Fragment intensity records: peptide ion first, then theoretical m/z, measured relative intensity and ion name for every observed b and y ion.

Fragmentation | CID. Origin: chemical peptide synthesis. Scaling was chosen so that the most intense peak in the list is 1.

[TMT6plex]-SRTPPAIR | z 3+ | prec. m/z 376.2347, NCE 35
175.119 (0.571) (y1); 180.124 (0.571) (y3 2+); 228.650 (0.095) (y4 2+); 237.155 (0.810) (b2 2+); 277.176 (0.333) (y5 2+); 288.203 (0.667) (y2); 317.202 (0.095) (b1); 327.700 (0.048) (y6 2+)
336.206 (0.095) (b4 2+); 359.240 (0.952) (y3); 384.732 (0.048) (b5 2+); 420.250 (0.857) (b6 2+); 456.293 (0.762) (y4); 473.303 (0.095) (b2); 476.793 (1.000) (b7 2+); 553.346 (0.810) (y5)
654.393 (0.143) (y6); 839.494 (0.048) (b6)

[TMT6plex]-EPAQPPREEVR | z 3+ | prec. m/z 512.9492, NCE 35
175.119 (0.100) (y1); 274.187 (0.260) (y2); 359.213 (0.250) (b1); 403.230 (0.050) (y3); 441.743 (0.090) (y7 2+); 456.266 (0.080) (b2); 503.288 (0.050) (b7 2+); 527.303 (0.170) (b3)
532.273 (0.040) (y4); 567.809 (0.070) (b8 2+); 589.817 (0.650) (y10 2+); 632.330 (1.000) (b9 2+); 655.361 (0.250) (b4); 681.864 (0.360) (b10 2+); 882.479 (0.020) (y7)

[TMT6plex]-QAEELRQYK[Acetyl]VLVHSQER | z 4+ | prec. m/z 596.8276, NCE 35
175.119 (0.020) (y1); 328.659 (0.180) (y5 2+); 358.229 (0.030) (b1); 378.193 (0.040) (y6 2+); 429.266 (0.020) (b2); 432.220 (0.050) (y3); 434.735 (0.050) (y7 2+); 473.259 (0.100) (b9 3+)
476.925 (0.010) (y11 3+); 478.772 (0.050) (b6 2+); 484.270 (0.040) (y8 2+); 506.282 (0.030) (b10 3+); 519.252 (0.370) (y4); 528.958 (0.080) (y12 3+); 542.801 (0.050) (b7 2+); 543.977 (0.050) (b11 3+)
558.308 (0.110) (b3); 566.653 (0.590) (y13 3+); 569.322 (0.080) (y9 2+); 577.000 (0.190) (b12 3+); 609.667 (0.100) (y14 3+); 622.686 (0.100) (b13 3+); 624.333 (0.190) (b8 2+); 650.854 (0.020) (y10 2+)
651.697 (0.100) (b14 3+); 652.681 (0.030) (y15 3+); 656.311 (0.520) (y5); 676.360 (0.060) (y16 3+); 687.351 (0.300) (b4); 694.383 (0.060) (b15 3+); 709.385 (0.600) (b9 2+); 714.883 (0.040) (y11 2+)
737.397 (0.230) (b16 3+); 755.379 (0.230) (y6); 758.920 (1.000) (b10 2+); 792.934 (0.020) (y12 2+); 800.435 (0.020) (b5); 815.462 (0.870) (b11 2+); 849.476 (0.020) (y13 2+); 864.996 (0.360) (b12 2+)
868.464 (0.080) (y7); 967.532 (0.020) (y8)